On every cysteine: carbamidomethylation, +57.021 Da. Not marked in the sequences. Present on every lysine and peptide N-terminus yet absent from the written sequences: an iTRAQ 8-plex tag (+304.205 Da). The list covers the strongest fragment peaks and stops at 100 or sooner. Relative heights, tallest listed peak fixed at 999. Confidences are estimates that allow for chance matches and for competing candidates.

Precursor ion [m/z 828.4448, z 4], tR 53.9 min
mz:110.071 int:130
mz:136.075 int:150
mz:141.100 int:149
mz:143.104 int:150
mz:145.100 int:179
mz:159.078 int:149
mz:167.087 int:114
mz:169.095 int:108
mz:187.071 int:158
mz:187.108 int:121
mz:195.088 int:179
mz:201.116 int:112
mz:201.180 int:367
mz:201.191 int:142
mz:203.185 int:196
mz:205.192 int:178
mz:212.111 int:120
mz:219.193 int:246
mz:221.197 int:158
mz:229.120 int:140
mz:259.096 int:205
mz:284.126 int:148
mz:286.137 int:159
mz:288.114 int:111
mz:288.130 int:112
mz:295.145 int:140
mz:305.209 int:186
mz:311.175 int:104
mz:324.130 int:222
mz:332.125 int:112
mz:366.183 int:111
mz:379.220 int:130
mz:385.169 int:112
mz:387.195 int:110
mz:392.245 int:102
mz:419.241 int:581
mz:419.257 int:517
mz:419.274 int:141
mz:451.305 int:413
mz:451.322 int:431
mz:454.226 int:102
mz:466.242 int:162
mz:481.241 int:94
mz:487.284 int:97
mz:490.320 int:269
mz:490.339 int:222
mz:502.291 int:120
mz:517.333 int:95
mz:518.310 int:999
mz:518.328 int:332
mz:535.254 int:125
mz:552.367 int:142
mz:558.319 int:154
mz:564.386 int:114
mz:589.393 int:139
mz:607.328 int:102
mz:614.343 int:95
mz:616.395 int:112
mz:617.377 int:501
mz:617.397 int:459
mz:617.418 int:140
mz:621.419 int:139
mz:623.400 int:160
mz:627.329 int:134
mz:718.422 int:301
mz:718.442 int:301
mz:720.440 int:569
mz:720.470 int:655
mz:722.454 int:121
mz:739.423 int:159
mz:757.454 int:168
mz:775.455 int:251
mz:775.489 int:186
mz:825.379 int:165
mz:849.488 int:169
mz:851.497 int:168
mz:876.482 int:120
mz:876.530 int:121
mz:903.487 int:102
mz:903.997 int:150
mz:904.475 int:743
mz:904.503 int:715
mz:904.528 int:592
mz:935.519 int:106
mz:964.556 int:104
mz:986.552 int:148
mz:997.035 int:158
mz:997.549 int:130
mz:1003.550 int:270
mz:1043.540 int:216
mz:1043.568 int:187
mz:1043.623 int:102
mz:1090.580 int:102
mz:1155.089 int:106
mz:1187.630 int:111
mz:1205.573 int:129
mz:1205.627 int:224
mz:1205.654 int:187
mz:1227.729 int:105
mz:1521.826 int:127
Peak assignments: 451.322 = y1 +K, 552.367 = y2 +T, 623.400 = y3 +A, 720.470 = y4 +P, 849.488 = y5 +E, 986.552 = y6 +H, 1043.568 = y7 +G, 614.343 = y9^2+ +AI, 1521.826 = y11 +FF, 903.997 = y14^2+ +N(deam)GL, 997.035 = y16^2+ +SV, 419.257 = b1 +N, 518.328 = b2 +V, 617.397 = b3 +V, 718.442 = b4 +T, 775.455 = b5 +G, 904.503 = b6 +E, 1205.627 = b9 +VSD, 757.454 = b5-H2O, 1187.630 = b9-H2O, 490.320 = a2, 589.393 = a3, 286.137 = internal-GEV, 324.130 = internal-GHE, 366.183 = internal-FFA, 110.071 = immonium H, 305.209 = cleaved tag
Leading candidate: NVVTGEVSDLSVN(deam)GLFFAIGHEPATK
Est. probability: 0.80
Not ruled out: NVVTGEVSDLSVNGLFFAIGHEPATK selected as M+1 (confidence 0.05)
Either deamidation, or the instrument picked a heavier isotope.
Protein match: Thioredoxin reductase (Ahy_Scaffold1g107240, A0A444WV29); Residues: 274-299; Species: Arachis hypogaea; Measured neutral mass: 3309.750 Da

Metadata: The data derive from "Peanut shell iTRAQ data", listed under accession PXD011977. In terms of species, the sample is from Arachis hypogaea. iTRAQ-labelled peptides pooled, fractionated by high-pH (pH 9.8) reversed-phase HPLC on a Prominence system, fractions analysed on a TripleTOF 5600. The sample: run type: fraction series; material: shell; extract: high-pH reversed-phase peptide fraction; itraq channels: mixed treatment conditions. The peptides come from proteins digested with trypsin. Instrument | TripleTOF 5600.